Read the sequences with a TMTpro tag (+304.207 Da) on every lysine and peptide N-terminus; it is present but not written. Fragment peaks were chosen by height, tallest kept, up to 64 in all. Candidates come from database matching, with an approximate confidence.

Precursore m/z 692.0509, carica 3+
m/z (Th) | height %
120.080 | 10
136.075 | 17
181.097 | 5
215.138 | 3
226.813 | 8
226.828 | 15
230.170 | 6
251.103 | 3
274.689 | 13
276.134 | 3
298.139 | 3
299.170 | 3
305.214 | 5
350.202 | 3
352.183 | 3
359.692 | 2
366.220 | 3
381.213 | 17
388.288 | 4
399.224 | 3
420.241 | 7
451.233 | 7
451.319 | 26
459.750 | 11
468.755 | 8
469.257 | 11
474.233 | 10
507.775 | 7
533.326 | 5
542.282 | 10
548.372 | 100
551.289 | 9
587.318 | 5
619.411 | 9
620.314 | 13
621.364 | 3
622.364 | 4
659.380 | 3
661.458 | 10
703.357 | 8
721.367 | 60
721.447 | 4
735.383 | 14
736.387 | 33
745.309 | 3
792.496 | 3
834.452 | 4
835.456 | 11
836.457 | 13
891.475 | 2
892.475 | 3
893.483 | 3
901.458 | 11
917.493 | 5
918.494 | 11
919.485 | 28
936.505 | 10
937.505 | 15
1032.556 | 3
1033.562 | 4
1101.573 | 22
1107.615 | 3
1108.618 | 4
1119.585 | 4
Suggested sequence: GEETPTLSYMLPK
Assignment confidence: high
Competing matches: -
Chemical formula: C81[13C]14H154N16[15N]4O28S
Theoretical neutral mass: 2073.1313 Da
Matched intensity: 46%
Backbone bonds with an ion: 8 of 12
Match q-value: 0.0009
Observed mass: 2073.131 Da
Stretches of unproven order: G1-E3, P5-L7
Fragment assignments: 136.08 imm(Y), 215.14 internal-TL, 251.10 internal-SY, 274.69 y2++, 305.21 cleaved tag, 399.22 internal-PTLS, 451.32 y1+, 548.37 y2+, 620.31 b3+, 661.46 y3+, 703.36 b4-H2O+, 721.37 b4+, 792.50 y4+, 901.46 b6-H2O+, 1032.56 b7+, 1033.56 b7+ 13C, 1101.57 b8-H2O+, 1119.59 b8+

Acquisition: Protease for the digest: trypsin. Note that the instrument was Orbitrap Fusion Lumos.